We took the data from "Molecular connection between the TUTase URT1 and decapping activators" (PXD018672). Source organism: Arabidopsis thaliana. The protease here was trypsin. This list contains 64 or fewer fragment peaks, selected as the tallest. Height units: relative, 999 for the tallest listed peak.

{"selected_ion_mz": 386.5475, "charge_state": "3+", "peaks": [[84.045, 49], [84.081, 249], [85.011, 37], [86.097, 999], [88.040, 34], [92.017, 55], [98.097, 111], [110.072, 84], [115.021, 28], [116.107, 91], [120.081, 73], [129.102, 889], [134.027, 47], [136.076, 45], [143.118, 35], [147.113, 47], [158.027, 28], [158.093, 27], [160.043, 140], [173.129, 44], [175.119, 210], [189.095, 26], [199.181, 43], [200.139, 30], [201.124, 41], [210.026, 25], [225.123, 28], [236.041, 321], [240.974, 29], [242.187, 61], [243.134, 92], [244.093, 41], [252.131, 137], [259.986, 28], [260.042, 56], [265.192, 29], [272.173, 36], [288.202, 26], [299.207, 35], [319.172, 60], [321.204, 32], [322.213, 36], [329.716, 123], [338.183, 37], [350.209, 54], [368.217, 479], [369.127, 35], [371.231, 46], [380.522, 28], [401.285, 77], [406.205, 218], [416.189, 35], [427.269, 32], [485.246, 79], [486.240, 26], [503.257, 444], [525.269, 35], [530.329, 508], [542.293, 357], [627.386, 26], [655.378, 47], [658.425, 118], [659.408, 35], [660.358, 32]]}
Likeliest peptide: KGIQDIPSGSR, probability 98%
Calculated mass: 1156.6200 Da
Precursor error: +0.5 ppm
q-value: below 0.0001
Observed mass: 1156.621 Da
Order taken from the database: K1-I3, G9-S10
Peak labels:
175.119 → y1
319.172 → y3
406.205 → y4
503.257 → y5
252.131 → y5 2+
299.207 → b3
427.269 → b4
542.293 → b5
655.378 → b6
158.093 → y1-NH3
485.246 → y5-H2O
525.269 → b5-NH3
627.386 → a6
84.045 → immonium Q-NH3
84.081 → immonium K-NH3
86.097 → immonium L/I
88.040 → immonium D